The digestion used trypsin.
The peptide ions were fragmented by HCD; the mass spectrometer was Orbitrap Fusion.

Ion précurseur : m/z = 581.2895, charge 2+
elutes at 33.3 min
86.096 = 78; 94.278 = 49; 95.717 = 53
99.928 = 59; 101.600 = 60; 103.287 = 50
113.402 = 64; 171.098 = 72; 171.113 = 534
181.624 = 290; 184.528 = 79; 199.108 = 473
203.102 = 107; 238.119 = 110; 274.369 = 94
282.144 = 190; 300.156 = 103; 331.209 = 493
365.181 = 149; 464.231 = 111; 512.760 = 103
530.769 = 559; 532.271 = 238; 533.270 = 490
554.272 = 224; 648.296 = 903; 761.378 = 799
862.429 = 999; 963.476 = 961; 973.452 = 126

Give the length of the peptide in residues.
11 residues in total.

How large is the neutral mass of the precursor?
That works out to 1160.564 Da: (m/z − 1.00728) × 2.

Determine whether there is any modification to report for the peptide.
None to report.

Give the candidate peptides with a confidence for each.
TPTTLDSDVGR
P(correct): 99%
Competing matches: none

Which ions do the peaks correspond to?
331.209 (y3) | 533.270 (y5) | 648.296 (y6) | 761.378 (y7) | 862.429 (y8) | 963.476 (y9) | 530.769 (y10^2) | 199.108 (b2) | 300.156 (b3) | 282.144 (b3-H2O) | 171.113 (a2) | 203.102 (int(TT)) | 86.096 (imm. L/I)

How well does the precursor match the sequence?
The computed m/z is 581.2909; the error is therefore -2.5 ppm.

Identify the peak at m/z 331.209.
m/z 331.209 corresponds to y3, i.e. the last 3 residues (VGR), charge 1+.

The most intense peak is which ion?
The ion observed at m/z 862.429 is y8. It represents the last 8 residues (TLDSDVGR), charge 1+.